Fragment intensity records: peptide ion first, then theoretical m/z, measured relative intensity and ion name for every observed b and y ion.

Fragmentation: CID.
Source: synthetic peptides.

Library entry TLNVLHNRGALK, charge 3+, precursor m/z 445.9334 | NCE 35
147.1128:1 [y(1)],166.1206:1 [y(3)^2],194.6314:1 [y(4)^2],215.1390:10 [b(2)],260.1969:1 [y(2)]
272.6819:1 [y(5)^2],329.1819:2 [b(3)],329.7034:3 [y(6)^2],331.2340:1 [y(3)],339.7003:1 [b(6)^2]
388.2554:1 [y(4)],398.2328:5 [y(7)^2],428.2504:5 [b(4)],454.7749:9 [y(8)^2],474.7723:1 [b(8)^2]
503.2831:1 [b(9)^2],504.3091:14 [y(9)^2],538.8016:2 [b(10)^2],541.3344:1 [b(5)],561.3306:100 [y(10)^2]
595.3436:5 [b(11)^2],617.8726:8 [y(11)^2],658.3995:1 [y(6)],678.3933:1 [b(6)],792.4363:1 [b(7)]
795.4584:1 [y(7)],908.5425:1 [y(8)],1076.5959:1 [b(10)]

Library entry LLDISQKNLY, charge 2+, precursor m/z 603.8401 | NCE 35
182.0812:11 [y(1)],227.1754:7 [b(2)],295.1652:8 [y(2)],342.2024:16 [b(3)],399.7396:1 [b(7)^2]
409.2082:2 [y(3)],455.2864:11 [b(4)],456.7611:32 [b(8)^2],490.7560:10 [y(8)^2],513.3031:100 [b(9)^2]
537.3031:8 [y(4)],542.3184:5 [b(5)],547.2980:1 [y(9)^2],665.3617:8 [y(5)],670.3770:5 [b(6)]
752.3937:25 [y(6)],798.4720:9 [b(7)],865.4778:7 [y(7)],912.5149:35 [b(8)],980.5048:27 [y(8)]
1025.5990:43 [b(9)],1093.5887:1 [y(9)]

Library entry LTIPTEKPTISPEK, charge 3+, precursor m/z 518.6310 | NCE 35
147.1128:1 [y(1)],187.1077:5 [y(3)^2],215.1390:11 [b(2)],230.6237:1 [y(4)^2],276.1554:1 [y(2)]
287.1658:1 [y(5)^2],328.2231:3 [b(3)],337.6896:1 [y(6)^2],373.2082:1 [y(3)],386.2160:4 [y(7)^2]
392.2342:1 [b(7)^2],425.2758:1 [b(4)],440.7606:1 [b(8)^2],450.2635:1 [y(8)^2],460.2402:1 [y(4)]
491.2844:1 [b(9)^2],514.7848:1 [y(9)^2],526.3235:1 [b(5)],547.8264:1 [b(10)^2],565.3086:4 [y(10)^2]
573.3243:1 [y(5)],591.3425:1 [b(11)^2],655.3661:5 [b(6)],670.3770:100 [y(12)^2],674.3719:1 [y(6)]
704.3901:1 [b(13)^2],720.9009:19 [y(13)^2],771.4247:2 [y(7)],783.4611:1 [b(7)],880.5139:1 [b(8)]
899.5197:1 [y(8)],1028.5623:1 [y(9)],1094.6456:1 [b(10)],1129.6100:1 [y(10)],1181.6776:1 [b(11)]
1226.6627:1 [y(11)]

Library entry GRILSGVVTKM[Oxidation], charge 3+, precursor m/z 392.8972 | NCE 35
166.0532:7 [y(1)],198.1016:1 [y(3)^2],214.1299:1 [b(2)],220.6526:1 [b(4)^2],247.6358:52 [y(4)^2]
264.1686:1 [b(5)^2],292.6794:3 [b(6)^2],294.1482:6 [y(2)],297.1700:4 [y(5)^2],325.6807:6 [y(6)^2]
327.2139:1 [b(3)],342.2136:79 [b(7)^2],369.1967:5 [y(7)^2],395.1959:1 [y(3)],425.7388:1 [y(8)^2]
440.2980:4 [b(4)],442.2716:9 [b(9)^2],482.2808:1 [y(9)^2],494.2643:100 [y(4)],506.3191:8 [b(10)^2]
527.3300:6 [b(5)],560.3314:1 [y(10)^2],584.3515:11 [b(6)],593.3327:1 [y(5)],650.3542:1 [y(6)]
683.4199:37 [b(7)],737.3862:1 [y(7)],782.4883:1 [b(8)],883.5359:1 [b(9)]

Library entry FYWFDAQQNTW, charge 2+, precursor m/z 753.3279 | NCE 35
306.1448:17 [y(2)],311.1390:27 [b(2)],420.1878:13 [y(3)],497.2183:82 [b(3)],548.2463:69 [y(4)]
644.2867:79 [b(4)],676.3049:100 [y(5)],759.3137:11 [b(5)],830.3508:99 [b(6)],862.3690:85 [y(7)]
958.4094:70 [b(7)],1009.4374:66 [y(8)],1086.4680:26 [b(8)],1195.5167:4 [y(9)],1200.5109:15 [b(9)]
1301.5586:63 [b(10)],1358.5801:2 [y(10)]

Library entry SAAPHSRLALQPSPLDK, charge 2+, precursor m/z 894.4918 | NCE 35
262.1397:1 [y(2)],327.1663:2 [b(4)],375.2238:2 [y(3)],410.7249:1 [b(8)^2],446.2434:1 [b(9)^2]
449.2556:1 [y(8)^2],464.2252:2 [b(5)],472.2766:21 [y(4)],541.3162:3 [y(10)^2],551.2573:2 [b(6)]
559.3086:3 [y(5)],566.8147:3 [b(11)^2],615.3411:4 [b(12)^2],619.3668:3 [y(11)^2],656.3614:49 [y(6)]
658.8571:4 [b(13)^2],662.8828:1 [y(12)^2],707.3583:11 [b(7)],707.3835:11 [b(14)^2],731.4122:4 [y(13)^2]
763.9255:7 [b(15)^2],779.9387:38 [y(14)^2],784.4199:5 [y(7)],815.4572:11 [y(15)^2],820.4424:7 [b(8)]
821.4390:42 [b(16)^2],897.5040:1 [y(8)],968.5411:5 [y(9)],1004.5636:39 [b(10)],1081.6252:5 [y(10)]
1132.6222:100 [b(11)],1229.6749:2 [b(12)],1237.7263:2 [y(11)],1316.7069:16 [b(13)],1324.7583:2 [y(12)]
1413.7598:1 [b(14)],1461.8173:2 [y(13)],1526.8438:3 [b(15)],1558.8700:1 [y(14)],1641.8707:2 [b(16)]

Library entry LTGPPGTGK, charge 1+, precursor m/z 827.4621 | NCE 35
272.1605:1 [b(3)],305.1819:1 [y(3)],362.2034:2 [y(4)],369.2133:2 [b(4)],459.2562:18 [y(5)]
466.2660:2 [b(5)],523.2875:5 [b(6)],556.3090:63 [y(6)],613.3304:100 [y(7)],624.3351:9 [b(7)]
681.3566:8 [b(8)],714.3781:14 [y(8)]

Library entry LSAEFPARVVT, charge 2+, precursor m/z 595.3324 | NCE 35
201.1234:2 [b(2)],219.1339:2 [y(2)],272.1605:1 [b(3)],318.2024:1 [y(3)],321.7003:1 [y(6)^2]
395.2345:1 [y(7)^2],401.2031:6 [b(4)],436.7349:1 [b(8)^2],459.7558:1 [y(8)^2],474.3035:2 [y(4)]
486.2691:23 [b(9)^2],495.2744:3 [y(9)^2],535.8033:100 [b(10)^2],538.7904:1 [y(10)^2],545.3406:2 [y(5)]
548.2715:20 [b(5)],642.3933:45 [y(6)],645.3243:1 [b(6)],716.3614:1 [b(7)],789.4617:15 [y(7)]
872.4625:4 [b(8)],918.5043:4 [y(8)],971.5309:13 [b(9)],989.5414:5 [y(9)],1070.5994:5 [b(10)]
1076.5735:1 [y(10)]

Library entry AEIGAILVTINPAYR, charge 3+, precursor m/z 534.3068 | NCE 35
175.1190:13 [y(1)],201.0870:13 [b(2)],205.1133:5 [y(3)^2],253.6397:19 [y(4)^2],310.6612:12 [y(5)^2]
314.1711:10 [b(3)],338.1823:5 [y(2)],367.2032:8 [y(6)^2],371.1925:4 [b(4)],409.2194:9 [y(3)]
417.7271:36 [y(7)^2],442.2296:54 [b(5)],467.2613:29 [y(8)^2],506.2722:100 [y(4)],523.8033:44 [y(9)^2]
555.3137:52 [b(6)],580.3453:6 [y(10)^2],615.8639:3 [y(11)^2],620.3151:80 [y(5)],644.3746:12 [y(12)^2]
668.3978:31 [b(7)],700.9166:41 [y(13)^2],733.3992:19 [y(6)],765.4379:3 [y(14)^2],767.4662:22 [b(8)]
834.4468:21 [y(7)],868.5139:10 [b(9)],933.5153:2 [y(8)],981.5979:4 [b(10)],1095.6409:2 [b(11)]

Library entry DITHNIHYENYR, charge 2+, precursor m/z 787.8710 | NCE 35
229.1183:1 [b(2)],330.1660:1 [b(3)],338.1823:4 [y(2)],416.2090:1 [b(7)^2],441.1987:2 [y(6)^2]
452.2252:15 [y(3)],467.2249:11 [b(4)],497.7407:1 [y(7)^2],554.7621:7 [y(8)^2],562.2620:1 [b(9)^2]
581.2678:53 [y(4)],619.2834:2 [b(10)^2],623.2916:63 [y(9)^2],673.8154:86 [y(10)^2],694.3519:42 [b(6)]
700.8151:3 [b(11)^2],730.3575:56 [y(11)^2],744.3311:47 [y(5)],831.4108:21 [b(7)],881.3900:100 [y(6)]
994.4741:51 [y(7)],1108.5171:56 [y(8)],1123.5167:11 [b(9)],1237.5596:4 [b(10)],1245.5759:8 [y(9)]
1346.6237:2 [y(10)],1400.6229:4 [b(11)]

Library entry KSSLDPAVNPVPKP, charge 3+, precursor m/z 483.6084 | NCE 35
152.0868:1 [b(3)^2],171.1128:1 [y(3)^2],216.1343:1 [b(2)],220.6470:1 [y(4)^2],244.1656:3 [y(2)]
266.1423:1 [b(5)^2],269.1734:35 [y(5)^2],314.6687:6 [b(6)^2],326.1949:52 [y(6)^2],341.2183:49 [y(3)]
350.1872:11 [b(7)^2],375.7291:18 [y(7)^2],399.7214:49 [b(8)^2],411.2476:1 [y(8)^2],416.2504:6 [b(4)]
440.2867:13 [y(4)],456.7429:46 [b(9)^2],459.7740:11 [y(9)^2],505.2693:12 [b(10)^2],517.2875:2 [y(10)^2]
531.2773:11 [b(5)],537.3395:100 [y(5)],554.8035:39 [b(11)^2],603.3299:3 [b(12)^2],617.3455:1 [y(12)^2]
628.3301:5 [b(6)],651.3824:40 [y(6)],660.8615:8 [y(13)^2],667.3774:16 [b(13)^2],699.3672:61 [b(7)]
750.4509:5 [y(7)],798.4356:35 [b(8)],821.4880:1 [y(8)],912.4785:13 [b(9)],918.5407:1 [y(9)]
1009.5313:1 [b(10)],1108.5997:2 [b(11)]

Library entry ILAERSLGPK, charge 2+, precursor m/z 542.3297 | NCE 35
227.1754:19 [b(2)],244.1656:11 [y(2)],251.1552:1 [y(5)^2],292.1818:1 [b(5)^2],298.2125:4 [b(3)]
301.1870:19 [y(3)],329.2057:5 [y(6)^2],335.6978:1 [b(6)^2],392.2398:1 [b(7)^2],393.7271:3 [y(7)^2]
414.2711:6 [y(4)],420.7505:3 [b(8)^2],427.2551:3 [b(4)],429.2456:48 [y(8)^2],469.2769:1 [b(9)^2]
485.7876:94 [y(9)^2],501.3031:9 [y(5)],583.3562:7 [b(5)],657.4042:23 [y(6)],670.3882:7 [b(6)]
783.4723:26 [b(7)],786.4468:14 [y(7)],840.4938:58 [b(8)],857.4839:100 [y(8)],937.5466:1 [b(9)]
970.5680:13 [y(9)]